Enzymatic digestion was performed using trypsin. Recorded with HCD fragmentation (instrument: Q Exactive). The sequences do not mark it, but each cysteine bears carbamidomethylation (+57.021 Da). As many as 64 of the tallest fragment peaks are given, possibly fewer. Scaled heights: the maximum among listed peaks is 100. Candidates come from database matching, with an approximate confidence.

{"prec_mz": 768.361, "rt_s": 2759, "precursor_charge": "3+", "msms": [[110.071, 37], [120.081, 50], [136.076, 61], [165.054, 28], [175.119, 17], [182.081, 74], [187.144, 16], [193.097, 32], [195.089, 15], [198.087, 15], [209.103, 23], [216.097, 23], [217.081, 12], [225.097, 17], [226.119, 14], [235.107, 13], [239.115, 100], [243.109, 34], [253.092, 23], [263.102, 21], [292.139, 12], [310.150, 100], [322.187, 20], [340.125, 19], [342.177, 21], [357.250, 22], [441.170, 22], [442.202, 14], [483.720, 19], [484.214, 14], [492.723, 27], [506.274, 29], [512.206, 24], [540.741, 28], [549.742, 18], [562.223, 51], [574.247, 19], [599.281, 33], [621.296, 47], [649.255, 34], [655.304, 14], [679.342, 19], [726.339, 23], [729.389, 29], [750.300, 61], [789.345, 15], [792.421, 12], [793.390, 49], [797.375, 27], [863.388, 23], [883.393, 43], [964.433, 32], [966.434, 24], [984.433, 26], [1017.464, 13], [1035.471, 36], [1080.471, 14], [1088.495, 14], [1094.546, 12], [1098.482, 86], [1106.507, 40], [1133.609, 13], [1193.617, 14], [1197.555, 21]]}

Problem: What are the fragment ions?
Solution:
| m/z | ion |
|---|---|
| 182.08 | y1 |
| 562.22 | y5 |
| 649.26 | y6 |
| 750.30 | y7 |
| 863.39 | y8 |
| 964.43 | y9 |
| 1035.47 | y10 |
| 1106.51 | y11 |
| 239.12 | b2 |
| 310.15 | b3 |
| 506.27 | b5 |
| 621.30 | b6 |
| 883.39 | b8 |
| 442.20 | b8++ |
| 984.43 | b9 |
| 492.72 | b9++ |
| 1098.48 | b10 |
| 549.74 | b10++ |
| 1197.56 | b11 |
| 599.28 | b11++ |
| 1017.46 | y10-H2O |
| 1088.50 | y11-H2O |
| 292.14 | b3-H2O |
| 966.43 | b9-H2O |
| 483.72 | b9-H2O++ |
| 1080.47 | b10-H2O |
| 540.74 | b10-H2O++ |
| 198.09 | int. TN-H2O |
| 209.10 | int. HA |
| 216.10 | int. TN |
| 217.08 | int. DT |
| 225.10 | int. SH |
| 235.11 | int. DF-CO |
| 253.09 | int. HD |
| 263.10 | int. DF |
| 340.13 | int. SHD |
| 441.17 | int. TSHD |
| 574.25 | int. PVDFD |
| 110.07 | imm H |
| 120.08 | imm F |
| 136.08 | imm Y |

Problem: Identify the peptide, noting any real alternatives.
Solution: THAPVDFDTNVAATITSHDAGY
P(correct): 99%
Not ruled out: none close

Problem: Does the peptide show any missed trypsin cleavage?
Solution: None were missed.

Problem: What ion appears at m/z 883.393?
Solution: m/z 883.393 represents b8, namely the first 8 residues (THAPVDFD), charge 1+.